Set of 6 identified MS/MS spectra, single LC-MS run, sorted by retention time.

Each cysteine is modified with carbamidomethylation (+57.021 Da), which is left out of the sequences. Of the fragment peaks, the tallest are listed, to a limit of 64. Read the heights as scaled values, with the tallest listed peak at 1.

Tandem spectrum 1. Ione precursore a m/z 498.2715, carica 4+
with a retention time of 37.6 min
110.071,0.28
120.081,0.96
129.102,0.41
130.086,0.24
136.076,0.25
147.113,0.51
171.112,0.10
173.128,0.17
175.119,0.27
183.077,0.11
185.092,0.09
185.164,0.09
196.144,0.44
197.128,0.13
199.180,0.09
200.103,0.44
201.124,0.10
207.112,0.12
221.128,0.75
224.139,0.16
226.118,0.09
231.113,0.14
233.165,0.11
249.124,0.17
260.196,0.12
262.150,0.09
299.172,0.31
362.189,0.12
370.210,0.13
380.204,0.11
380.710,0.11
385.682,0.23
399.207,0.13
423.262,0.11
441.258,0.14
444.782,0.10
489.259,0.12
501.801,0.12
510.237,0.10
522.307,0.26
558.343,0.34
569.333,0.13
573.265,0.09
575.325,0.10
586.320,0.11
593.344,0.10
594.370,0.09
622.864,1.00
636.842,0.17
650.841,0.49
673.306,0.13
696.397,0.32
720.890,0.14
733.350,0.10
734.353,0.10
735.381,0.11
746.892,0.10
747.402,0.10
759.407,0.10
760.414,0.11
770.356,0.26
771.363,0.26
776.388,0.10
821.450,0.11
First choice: RNQVSYVRPAEPAFLSR (very strong)
Mods: none | Elemental formula: C88H140N28O25 | Intensity explained: 22% | Bond coverage: 8 of 16 | Observed mass: 1989.057 Da
Peaks accounted for:
imm. F: 120.081
b11++: 650.841
y1: 175.119
y4: 522.307
imm. Y: 136.076
b3: 399.207
b10++: 586.320
y5-H2O: 575.325
y5: 593.344
y13++: 746.892
y2: 262.150

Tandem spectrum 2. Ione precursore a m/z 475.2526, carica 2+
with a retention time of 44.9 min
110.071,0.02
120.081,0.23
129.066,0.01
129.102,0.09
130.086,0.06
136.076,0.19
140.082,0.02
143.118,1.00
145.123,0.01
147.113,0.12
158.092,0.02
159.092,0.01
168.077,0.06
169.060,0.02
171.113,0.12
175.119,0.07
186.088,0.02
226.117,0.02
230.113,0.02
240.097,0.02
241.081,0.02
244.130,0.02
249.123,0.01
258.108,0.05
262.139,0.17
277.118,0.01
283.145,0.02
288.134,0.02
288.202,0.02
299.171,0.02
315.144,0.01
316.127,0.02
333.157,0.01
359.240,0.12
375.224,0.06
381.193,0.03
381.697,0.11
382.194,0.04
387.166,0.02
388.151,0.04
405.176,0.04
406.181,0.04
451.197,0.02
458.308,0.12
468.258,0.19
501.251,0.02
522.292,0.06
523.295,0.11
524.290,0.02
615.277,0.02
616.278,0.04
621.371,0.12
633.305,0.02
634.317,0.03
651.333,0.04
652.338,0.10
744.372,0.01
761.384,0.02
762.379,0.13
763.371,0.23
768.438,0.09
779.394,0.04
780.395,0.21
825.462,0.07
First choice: GIQEFLDK (very strong)
Mods: none | Elemental formula: C43H68N10O14 | Intensity explained: 48% | Bond coverage: 6 of 7 | Observed mass: 948.491 Da
Peaks accounted for:
a2: 143.118
imm. F: 120.081
y2: 262.139
b2: 171.113
y1: 147.113
y1-H2O: 129.102
y4: 522.292
y3: 375.224
y1-NH3: 130.086
int(QE): 258.108
y6: 779.394
y5: 651.333
int(QEF): 405.176
y6-H2O++: 381.193
y6-H2O: 761.384
y2-H2O: 244.130
int(QE-H2O): 240.097
b3: 299.171
int(QE-CO): 230.113
int(QEF-H2O): 387.166
int(EF): 277.118
int(EF-CO): 249.123

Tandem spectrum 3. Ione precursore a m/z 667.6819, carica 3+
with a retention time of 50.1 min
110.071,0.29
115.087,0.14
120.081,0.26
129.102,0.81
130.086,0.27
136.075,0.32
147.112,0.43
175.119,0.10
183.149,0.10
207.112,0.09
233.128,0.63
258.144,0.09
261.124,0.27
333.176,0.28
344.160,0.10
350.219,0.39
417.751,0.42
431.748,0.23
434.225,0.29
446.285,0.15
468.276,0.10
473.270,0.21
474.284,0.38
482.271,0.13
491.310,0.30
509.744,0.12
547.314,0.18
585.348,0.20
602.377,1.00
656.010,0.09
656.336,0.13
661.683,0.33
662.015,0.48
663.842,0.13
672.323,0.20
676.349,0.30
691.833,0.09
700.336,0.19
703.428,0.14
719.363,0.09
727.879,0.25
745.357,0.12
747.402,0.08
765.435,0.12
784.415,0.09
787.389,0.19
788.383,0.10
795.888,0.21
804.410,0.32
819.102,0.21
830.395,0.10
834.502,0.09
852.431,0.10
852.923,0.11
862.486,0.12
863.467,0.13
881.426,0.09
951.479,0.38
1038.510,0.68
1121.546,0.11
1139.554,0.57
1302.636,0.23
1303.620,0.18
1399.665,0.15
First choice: RFGLKPYTSFQELTGEK (strong)
Mods: none | Elemental formula: C92H141N23O27 | Intensity explained: 74% | Bond coverage: 13 of 16 | Observed mass: 2000.024 Da
Peaks accounted for:
b5: 602.377
y1-H2O: 129.102
y9: 1038.510
int(PY-CO): 233.128
y10: 1139.554
p-NH3+++: 662.015
y1: 147.112
b6++: 350.219
y8: 951.479
b4: 474.284
p-H2O+++: 661.683
y7: 804.410
imm. Y: 136.075
y6: 676.349
y4: 434.225
y3: 333.176
int(PY): 261.124
y1-NH3: 130.086
imm. F: 120.081
b12++: 727.879
b7++: 431.748
y11: 1302.636
b8-H2O++: 473.270
b5-NH3: 585.348
y7-NH3: 787.389
y12++: 700.336
y5: 547.314
y12: 1399.665
a4: 446.285
b8++: 482.271
b15++: 863.467
b7: 862.486
y10-H2O: 1121.546
b12-NH3++: 719.363
y2-H2O: 258.144
a7: 834.502
y12-NH3++: 691.833
b13++: 784.415

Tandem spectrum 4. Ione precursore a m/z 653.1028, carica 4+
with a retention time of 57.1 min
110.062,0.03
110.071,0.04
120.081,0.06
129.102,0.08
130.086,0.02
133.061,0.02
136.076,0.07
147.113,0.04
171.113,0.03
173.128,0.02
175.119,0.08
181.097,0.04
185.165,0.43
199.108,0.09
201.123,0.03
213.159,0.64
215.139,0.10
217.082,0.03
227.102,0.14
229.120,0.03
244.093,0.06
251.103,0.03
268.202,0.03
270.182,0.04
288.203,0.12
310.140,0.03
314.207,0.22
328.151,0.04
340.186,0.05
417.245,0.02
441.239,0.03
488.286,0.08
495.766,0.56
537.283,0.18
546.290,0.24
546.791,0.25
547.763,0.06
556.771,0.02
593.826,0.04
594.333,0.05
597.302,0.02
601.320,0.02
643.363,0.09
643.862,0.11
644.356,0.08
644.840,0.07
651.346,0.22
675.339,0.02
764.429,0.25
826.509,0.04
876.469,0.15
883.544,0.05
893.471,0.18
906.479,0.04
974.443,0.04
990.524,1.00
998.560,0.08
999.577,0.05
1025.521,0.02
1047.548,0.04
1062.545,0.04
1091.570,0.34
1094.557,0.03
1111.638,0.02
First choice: EQARSPPTSASVSTVIDGPTQILVR (strong)
Mods: none | Elemental formula: C111H189N33O39 | Intensity explained: 6% | Bond coverage: 7 of 24 | Observed mass: 2608.382 Da
Peaks accounted for:
y9: 998.560
y1: 175.119
b11-H2O++: 547.763
y8: 883.544
y7: 826.509
b12-H2O++: 597.302
y10: 1111.638
b11++: 556.771
b10: 1025.521
Looks chimeric with: VLTPELYAELR, 2+, precursor 652.37. Ions: b2 213.159, y2 288.203, b3 314.207, y3 417.245, y5 651.346, y6 764.429, y7 893.471, y8 990.524, y9 1091.570

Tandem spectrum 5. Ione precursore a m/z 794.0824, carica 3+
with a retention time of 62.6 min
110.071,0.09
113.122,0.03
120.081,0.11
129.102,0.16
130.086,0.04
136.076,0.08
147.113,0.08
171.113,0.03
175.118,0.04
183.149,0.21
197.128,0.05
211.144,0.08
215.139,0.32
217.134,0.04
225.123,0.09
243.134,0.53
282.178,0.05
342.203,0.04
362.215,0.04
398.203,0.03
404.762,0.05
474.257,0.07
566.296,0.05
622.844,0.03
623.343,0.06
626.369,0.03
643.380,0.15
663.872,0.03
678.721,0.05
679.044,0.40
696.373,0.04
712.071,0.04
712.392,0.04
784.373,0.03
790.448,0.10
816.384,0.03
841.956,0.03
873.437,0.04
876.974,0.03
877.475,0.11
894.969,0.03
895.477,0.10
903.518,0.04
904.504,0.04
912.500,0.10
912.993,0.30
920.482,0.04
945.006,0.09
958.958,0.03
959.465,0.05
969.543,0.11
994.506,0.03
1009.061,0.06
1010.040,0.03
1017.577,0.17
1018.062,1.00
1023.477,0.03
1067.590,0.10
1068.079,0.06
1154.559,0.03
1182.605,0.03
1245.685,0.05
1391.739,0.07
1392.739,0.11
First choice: KRNLNPIFNESFAFDIPTEK (strong)
Mods: none | Elemental formula: C109H166N28O32 | Intensity explained: 11% | Bond coverage: 6 of 19 | Observed mass: 2379.225 Da
Peaks accounted for:
y1-H2O: 129.102
imm. F: 120.081
b16-H2O++: 945.006
y1: 147.113
y4: 474.257
y8: 920.482
y1-NH3: 130.086
b6++: 362.215
b5: 626.369
y10: 1154.559

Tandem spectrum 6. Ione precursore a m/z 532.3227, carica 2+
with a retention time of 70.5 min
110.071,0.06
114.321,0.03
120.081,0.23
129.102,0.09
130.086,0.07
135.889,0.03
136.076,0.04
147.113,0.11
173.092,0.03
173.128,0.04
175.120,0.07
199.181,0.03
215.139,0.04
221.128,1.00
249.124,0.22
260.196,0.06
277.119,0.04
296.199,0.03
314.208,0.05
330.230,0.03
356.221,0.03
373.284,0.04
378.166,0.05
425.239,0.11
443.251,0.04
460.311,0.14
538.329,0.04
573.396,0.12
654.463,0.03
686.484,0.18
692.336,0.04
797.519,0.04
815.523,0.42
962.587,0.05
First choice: TFELISIIK (very strong)
Mods: none | Elemental formula: C51H86N10O14 | Intensity explained: 82% | Bond coverage: 8 of 8 | Observed mass: 1062.631 Da
Peaks accounted for:
a2: 221.128
y7: 815.523
imm. F: 120.081
b2: 249.124
y6: 686.484
y4: 460.311
y5: 573.396
y1: 147.113
y1-H2O: 129.102
y1-NH3: 130.086
y2: 260.196
b3: 378.166
int(LIS): 314.208
y8: 962.587
int(ELIS): 443.251
y3: 373.284
int(FE): 277.119
y7-H2O: 797.519
int(LIS-H2O): 296.199

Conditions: The study's record names Homo sapiens and Mus musculus. Sample details: strain: C57BL/6; material: cerebellum; genotype: wild type; extract: whole tissue lysate (8 M urea); method: Orbitrap Exploris 480. The protein sample was treated with trypsin for digestion. Precursors were fragmented using HCD.